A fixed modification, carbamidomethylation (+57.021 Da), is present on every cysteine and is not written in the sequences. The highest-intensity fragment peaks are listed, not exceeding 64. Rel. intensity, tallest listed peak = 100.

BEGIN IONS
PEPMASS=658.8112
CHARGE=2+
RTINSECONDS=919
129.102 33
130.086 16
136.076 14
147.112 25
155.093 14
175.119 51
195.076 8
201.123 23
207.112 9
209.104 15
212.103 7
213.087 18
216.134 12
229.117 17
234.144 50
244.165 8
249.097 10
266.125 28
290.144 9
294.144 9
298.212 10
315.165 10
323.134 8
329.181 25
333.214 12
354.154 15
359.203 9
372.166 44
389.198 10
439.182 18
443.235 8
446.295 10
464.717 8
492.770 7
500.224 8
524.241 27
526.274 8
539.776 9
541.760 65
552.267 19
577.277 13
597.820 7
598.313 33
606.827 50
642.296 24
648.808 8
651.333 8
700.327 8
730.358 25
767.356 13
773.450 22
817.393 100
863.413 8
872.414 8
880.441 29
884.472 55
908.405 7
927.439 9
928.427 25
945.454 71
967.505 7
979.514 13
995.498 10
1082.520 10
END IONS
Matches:
* YAHQSGFHVDR, confident, 99%
Mods: none; Share of listed intensity explained: 38%; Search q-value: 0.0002; Protein match: Isoleucine--tRNA ligase, cytoplasmic (IARS1, P41252); Taxon: Homo sapiens; Precursor neutral mass: 1315.608 Da; Order not shown by the fragments: G6-F7, H8-V9
Fragment matches: imm Y (136.076); y1 (175.119); a2 (207.112); y2 (290.144); b3-H2O (354.154); b3 (372.166); y8-NH3²⁺ (464.717); b4 (500.224); y4 (526.274); y9²⁺ (541.760); y10²⁺ (577.277); y6 (730.358); y7 (817.393); y8-H2O (927.439); y8-NH3 (928.427); y8 (945.454); y9 (1082.520)

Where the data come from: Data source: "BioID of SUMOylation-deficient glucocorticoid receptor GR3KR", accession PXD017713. Taxonomy: Homo sapiens. Recorded for this sample: strain: Flp-In 293 T-REx; material: cells; genotype: BirA*-GR3KR SUMOylation-deficient glucocorticoid receptor (K277,293,703R), tetracycline-inducible; treatment: vehicle (ethanol); time: 6 h; extract: Strep-Tactin biotin pull-down. The digesting enzyme was trypsin. These are HCD spectra acquired on LTQ Orbitrap Elite.